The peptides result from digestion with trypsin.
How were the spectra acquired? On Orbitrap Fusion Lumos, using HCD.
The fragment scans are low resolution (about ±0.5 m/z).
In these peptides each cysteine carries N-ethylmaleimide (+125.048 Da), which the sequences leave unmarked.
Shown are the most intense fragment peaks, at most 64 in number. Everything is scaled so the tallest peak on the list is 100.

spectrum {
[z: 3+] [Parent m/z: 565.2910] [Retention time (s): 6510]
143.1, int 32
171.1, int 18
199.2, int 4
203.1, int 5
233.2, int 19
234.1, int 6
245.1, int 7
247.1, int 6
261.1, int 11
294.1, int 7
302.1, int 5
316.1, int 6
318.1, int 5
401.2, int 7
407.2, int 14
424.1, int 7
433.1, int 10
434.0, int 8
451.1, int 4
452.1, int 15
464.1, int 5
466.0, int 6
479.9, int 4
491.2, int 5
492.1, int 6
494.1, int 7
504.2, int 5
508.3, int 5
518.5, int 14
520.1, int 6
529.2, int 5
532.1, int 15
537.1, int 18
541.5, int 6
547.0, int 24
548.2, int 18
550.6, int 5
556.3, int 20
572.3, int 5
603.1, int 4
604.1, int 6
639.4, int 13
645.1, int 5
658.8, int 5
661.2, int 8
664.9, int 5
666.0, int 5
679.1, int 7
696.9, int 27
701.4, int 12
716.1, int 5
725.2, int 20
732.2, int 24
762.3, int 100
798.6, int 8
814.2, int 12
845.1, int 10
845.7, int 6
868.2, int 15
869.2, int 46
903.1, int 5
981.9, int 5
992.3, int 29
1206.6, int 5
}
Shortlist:
  AVMDADVFLSLTHFK (confidence 0.99)
Modified residues: none
Chemical formula: C78H120N18O22S
Precursor mass error: -2.0 ppm
Bond coverage: 11 of 14
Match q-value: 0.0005
Neutral mass: 1692.851 Da
Residues the ladder does not order: A1-V2, T12-H13, F14-K15
Annotated peaks: {"143.1": "a(2)", "171.1": "b(2)", "294.1": "y(2)", "302.1": "b(3)", "532.1": "y(4)", "537.1": "y(9)-H2O²⁺", "603.1": "b(6)", "639.4": "y(11)²⁺", "645.1": "y(5)", "696.9": "y(12)²⁺", "732.2": "y(6)", "762.3": "y(13)²⁺", "845.1": "y(7)", "992.3": "y(8)", "1206.6": "y(10)"}